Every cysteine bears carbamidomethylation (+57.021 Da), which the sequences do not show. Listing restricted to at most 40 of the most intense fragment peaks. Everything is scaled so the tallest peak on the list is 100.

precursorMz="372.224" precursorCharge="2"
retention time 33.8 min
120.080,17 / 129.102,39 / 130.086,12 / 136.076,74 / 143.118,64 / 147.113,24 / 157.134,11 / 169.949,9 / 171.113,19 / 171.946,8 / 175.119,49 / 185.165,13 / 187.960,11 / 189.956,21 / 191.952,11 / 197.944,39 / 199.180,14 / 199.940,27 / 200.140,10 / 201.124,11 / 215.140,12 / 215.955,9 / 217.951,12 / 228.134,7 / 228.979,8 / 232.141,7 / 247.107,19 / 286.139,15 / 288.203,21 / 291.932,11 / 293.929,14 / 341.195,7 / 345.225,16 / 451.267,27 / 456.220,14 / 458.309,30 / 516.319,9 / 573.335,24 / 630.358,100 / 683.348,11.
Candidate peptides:
* IGDILGR [50%]
* LGDLIGR [50%]
Ion assignments (top candidate): 175.119 is y(1), 232.141 is y(2), 345.225 is y(3), 458.309 is y(4), 573.335 is y(5), 630.358 is y(6), 171.113 is b(2), 286.139 is b(3), 143.118 is a(2)

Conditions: Recorded for this sample: organism: Metallosphaera javensis and Candidatus Micrarchaeota ARM-1; material: whole cells; treatment: co-culture with symbiont ARM-1. Enzymatic digestion was performed using trypsin. Instrument: Orbitrap Exploris 480 (fragmentation by HCD).